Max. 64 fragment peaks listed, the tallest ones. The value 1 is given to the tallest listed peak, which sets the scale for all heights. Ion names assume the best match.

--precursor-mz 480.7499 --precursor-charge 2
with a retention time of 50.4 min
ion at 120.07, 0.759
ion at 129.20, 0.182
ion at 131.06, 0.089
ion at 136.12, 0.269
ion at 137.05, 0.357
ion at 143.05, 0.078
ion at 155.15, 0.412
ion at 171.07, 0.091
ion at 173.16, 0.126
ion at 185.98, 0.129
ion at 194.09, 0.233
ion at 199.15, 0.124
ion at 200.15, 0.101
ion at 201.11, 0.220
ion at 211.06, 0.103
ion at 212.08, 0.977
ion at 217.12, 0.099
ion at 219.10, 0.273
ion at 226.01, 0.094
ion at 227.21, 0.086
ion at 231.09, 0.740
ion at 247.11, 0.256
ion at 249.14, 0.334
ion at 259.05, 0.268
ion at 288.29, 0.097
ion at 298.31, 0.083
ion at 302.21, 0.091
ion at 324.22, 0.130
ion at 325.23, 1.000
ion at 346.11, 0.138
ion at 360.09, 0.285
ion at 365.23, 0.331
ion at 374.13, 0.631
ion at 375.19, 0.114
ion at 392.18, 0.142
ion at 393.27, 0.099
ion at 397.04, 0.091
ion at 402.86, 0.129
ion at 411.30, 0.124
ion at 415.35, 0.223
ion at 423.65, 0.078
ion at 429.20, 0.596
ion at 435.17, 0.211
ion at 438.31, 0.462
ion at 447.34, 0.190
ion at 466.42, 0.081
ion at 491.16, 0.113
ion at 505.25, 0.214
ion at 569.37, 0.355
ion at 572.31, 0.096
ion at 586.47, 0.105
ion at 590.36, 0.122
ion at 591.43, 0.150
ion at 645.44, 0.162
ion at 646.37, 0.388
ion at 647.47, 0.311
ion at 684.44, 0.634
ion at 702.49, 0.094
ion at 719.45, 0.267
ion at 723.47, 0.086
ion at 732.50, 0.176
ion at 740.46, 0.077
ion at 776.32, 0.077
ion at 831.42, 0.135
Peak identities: y1 155.15 | y2 212.08 | y3 325.23 | y4 438.31 | y5 569.37 | y6 684.44 | y7 831.42 | b3 392.18 | y1-H2O 137.05 | b2-H2O 259.05 | b3-H2O 374.13 | b4-H2O 505.25 | a2 249.14 | immonium F 120.07 | b3-H2O iso1 375.19
Top hit: EFDMILGK(+8)
Probability correct: 99%
Elemental formula: C37[13C]6H69N7[15N]2O13S | Precursor mass error: -2.6 ppm | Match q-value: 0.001 | Protein: Nuclear pore complex protein Nup93 (NUP93, Q8N1F7) | Taxon: Homo sapiens

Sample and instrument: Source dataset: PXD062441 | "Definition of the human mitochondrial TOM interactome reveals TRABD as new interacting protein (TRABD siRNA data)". Organism(s): Homo sapiens. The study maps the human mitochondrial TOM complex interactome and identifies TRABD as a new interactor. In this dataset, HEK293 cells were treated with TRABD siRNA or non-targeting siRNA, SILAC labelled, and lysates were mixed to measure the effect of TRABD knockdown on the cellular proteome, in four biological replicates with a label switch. enzyme=trypsin. Fragmentation was carried out by HCD, with Orbitrap Ascend as the instrument. Fragments were measured at unit resolution, so match them within 0.5 m/z.